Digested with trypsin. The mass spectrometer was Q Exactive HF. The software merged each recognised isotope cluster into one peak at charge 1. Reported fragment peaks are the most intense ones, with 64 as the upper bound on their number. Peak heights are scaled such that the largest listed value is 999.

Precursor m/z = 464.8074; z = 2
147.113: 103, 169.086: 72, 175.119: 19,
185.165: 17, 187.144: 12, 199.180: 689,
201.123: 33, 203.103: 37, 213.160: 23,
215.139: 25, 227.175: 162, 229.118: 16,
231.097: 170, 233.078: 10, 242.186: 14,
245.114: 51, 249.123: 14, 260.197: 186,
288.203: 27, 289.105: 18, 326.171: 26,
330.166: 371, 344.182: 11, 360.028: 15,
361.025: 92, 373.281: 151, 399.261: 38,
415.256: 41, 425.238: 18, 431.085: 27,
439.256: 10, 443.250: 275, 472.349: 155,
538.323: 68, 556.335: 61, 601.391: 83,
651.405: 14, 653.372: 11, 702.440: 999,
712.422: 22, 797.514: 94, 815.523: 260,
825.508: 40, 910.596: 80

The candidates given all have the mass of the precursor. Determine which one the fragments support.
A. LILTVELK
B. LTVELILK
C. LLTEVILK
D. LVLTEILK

C fits best. Matched b and y fragment ions: 5 for A, 7 for B, 9 for C and 6 for D.

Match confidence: 99%
Peak annotations:
y1	147.113
internal-VI-CO	185.165
internal-LT-CO	187.144
a2	199.180
internal-EV-CO	201.123
internal-TE-CO	203.103
internal-VI	213.160
internal-LT	215.139
b2	227.175
internal-EV	229.118
internal-TE	231.097
y2-H2O	242.186
y2	260.197
internal-LTE-H2O	326.171
internal-TEV	330.166
internal-LTE	344.182
y3	373.281
y7-H2O(2+)	399.261
b4-H2O	439.256
internal-LTEV	443.250
y4	472.349
b5-H2O	538.323
b5	556.335
y5	601.391
b6-H2O	651.405
y6	702.440
y7-H2O	797.514
y7	815.523